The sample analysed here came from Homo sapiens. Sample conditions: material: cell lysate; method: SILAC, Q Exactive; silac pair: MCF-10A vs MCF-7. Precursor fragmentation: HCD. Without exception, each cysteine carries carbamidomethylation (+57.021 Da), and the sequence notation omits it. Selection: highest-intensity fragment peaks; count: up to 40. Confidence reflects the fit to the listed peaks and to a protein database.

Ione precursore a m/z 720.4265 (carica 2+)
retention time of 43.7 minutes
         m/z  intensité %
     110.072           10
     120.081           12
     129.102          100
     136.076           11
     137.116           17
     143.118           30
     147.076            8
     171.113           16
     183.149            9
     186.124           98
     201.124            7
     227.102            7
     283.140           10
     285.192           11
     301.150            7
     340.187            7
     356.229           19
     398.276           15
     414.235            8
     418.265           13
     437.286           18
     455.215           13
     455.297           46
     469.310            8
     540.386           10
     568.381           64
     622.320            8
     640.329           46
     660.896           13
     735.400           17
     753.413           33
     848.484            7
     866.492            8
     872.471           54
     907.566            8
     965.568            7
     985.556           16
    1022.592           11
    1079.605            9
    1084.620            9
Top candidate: AVGKVIPELN[+0.9840]GKLT
Confidence: 0.99
Alternative assignments: nothing close
Mods: deamidation on N10 | Formula: C65H114N16O20 | Monoisotopic mass: 1438.8395 Da | Precursor mass error: -0.8 ppm | Share of listed intensity explained: 54% | Cleavages seen: 8 of 13 | From protein: Glyceraldehyde-3-phosphate dehydrogenase (GAPDH, P04406) | Protein's organism: Homo sapiens | Measured neutral mass: 1438.838 Da | Residues whose order the peaks leave open: A1-V2, G3-K4, P7-L9, K12-L13
Peaks accounted for: a2 = 143.118; b2 = 171.113; VGK internal = 285.192; N[+0.9840]GK internal = 301.150; IPE internal = 340.187; b4 = 356.229; GKVI internal = 398.276; LN[+0.9840]GK internal = 414.235; y4 = 418.265; b5-H2O = 437.286; PELN[+0.9840] internal = 455.215; b5 = 455.297; a6 = 540.386; b6 = 568.381; PELN[+0.9840]GK internal = 640.329; b13^2 = 660.896; y8 = 872.471; b9 = 907.566; y9 = 985.556; b10 = 1022.592; b11 = 1079.605; y10 = 1084.620